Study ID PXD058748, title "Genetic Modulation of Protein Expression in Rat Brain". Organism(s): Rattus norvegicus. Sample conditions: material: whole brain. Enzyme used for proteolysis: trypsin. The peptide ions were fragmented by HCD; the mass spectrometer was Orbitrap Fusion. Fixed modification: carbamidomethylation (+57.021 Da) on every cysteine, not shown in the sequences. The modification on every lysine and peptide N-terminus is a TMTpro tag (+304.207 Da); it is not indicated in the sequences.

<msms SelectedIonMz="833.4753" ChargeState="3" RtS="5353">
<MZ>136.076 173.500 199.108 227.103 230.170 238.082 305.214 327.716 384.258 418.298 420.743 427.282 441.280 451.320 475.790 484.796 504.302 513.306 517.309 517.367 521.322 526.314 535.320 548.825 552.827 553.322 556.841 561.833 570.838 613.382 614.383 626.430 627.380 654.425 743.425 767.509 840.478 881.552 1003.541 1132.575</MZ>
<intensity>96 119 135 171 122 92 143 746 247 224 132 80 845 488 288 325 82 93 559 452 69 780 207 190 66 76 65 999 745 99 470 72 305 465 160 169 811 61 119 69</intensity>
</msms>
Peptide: LVHINSTALLEYPEYK
Conf.: very high, 99%
Modified residues: only the fixed ones; Formula: C104[13C]14H186N22[15N]4O32; Monoisotopic mass: 2497.4078 Da; Precursor error: -1.5 ppm; Backbone bonds with an ion: 15 of 15; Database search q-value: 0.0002; Protein: FAST kinase domain-containing protein 4 (Tbrg4, Q5M9G9); Neutral mass: 2497.404 Da
What each peak is: Y immonium 136.076, PE-CO internal 199.108, PE internal 227.103, intact tag 305.214, b3 2+ 327.716, b4 2+ 384.258, b1 418.298, y4 2+ 420.743, b5 2+ 441.280, y1 451.320, b6-H2O 2+ 475.790, b6 2+ 484.796, b2 517.367, b7-H2O 2+ 526.314, b7 2+ 535.320, b8-H2O 2+ 561.833, b8 2+ 570.838, y2 614.383, a3 626.430, b9 2+ 627.380, b3 654.425, y3 743.425, b4 767.509, y4 840.478, b5 881.552, y5 1003.541, y6 1132.575